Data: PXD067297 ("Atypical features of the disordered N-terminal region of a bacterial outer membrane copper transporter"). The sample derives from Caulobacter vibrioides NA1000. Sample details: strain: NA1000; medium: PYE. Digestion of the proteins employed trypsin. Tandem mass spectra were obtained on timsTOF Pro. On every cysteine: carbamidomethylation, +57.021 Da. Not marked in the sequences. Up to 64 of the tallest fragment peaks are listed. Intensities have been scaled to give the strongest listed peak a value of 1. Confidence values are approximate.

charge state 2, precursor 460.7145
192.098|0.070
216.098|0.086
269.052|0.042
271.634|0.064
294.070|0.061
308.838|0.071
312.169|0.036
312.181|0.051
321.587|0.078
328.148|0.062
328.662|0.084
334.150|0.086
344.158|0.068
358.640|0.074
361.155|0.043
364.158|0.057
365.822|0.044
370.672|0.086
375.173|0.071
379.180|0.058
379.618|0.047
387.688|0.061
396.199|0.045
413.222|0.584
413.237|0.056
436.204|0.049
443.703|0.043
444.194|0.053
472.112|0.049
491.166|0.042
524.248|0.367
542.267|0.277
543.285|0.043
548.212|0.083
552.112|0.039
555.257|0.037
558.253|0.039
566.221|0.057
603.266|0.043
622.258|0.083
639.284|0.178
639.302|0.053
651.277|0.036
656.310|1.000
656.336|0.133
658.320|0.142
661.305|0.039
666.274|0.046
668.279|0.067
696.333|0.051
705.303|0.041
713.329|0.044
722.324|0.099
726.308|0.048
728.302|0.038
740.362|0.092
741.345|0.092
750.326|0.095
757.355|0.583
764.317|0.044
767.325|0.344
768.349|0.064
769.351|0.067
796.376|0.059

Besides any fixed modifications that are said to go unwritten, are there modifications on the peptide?
No, none to report.

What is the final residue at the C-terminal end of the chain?
That is arginine (R).

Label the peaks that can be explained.
- y2 +HR, 312.18
- y3 +T, 413.22
- y4 +E, 542.27
- y4 2+, 271.63
- y5 +N, 656.31
- y5 2+, 328.66
- y6 +T, 757.36
- y6 2+, 379.18
- y3-NH3, 396.20
- y4-H2O, 524.25
- y5-NH3, 639.28
- y6-NH3 2+, 370.67
- b3-H2O, 361.16
- b6-H2O, 728.30
- internal-TN, 216.10

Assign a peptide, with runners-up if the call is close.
{"YTNETHR": 0.99}

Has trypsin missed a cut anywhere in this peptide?
No site was missed.

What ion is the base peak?
The ion observed at m/z 656.310 is y5. It represents the last 5 residues (NETHR), charge 1+.

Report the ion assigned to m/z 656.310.
m/z 656.310 is identified as y5, representing the last 5 residues (NETHR), charge 1+.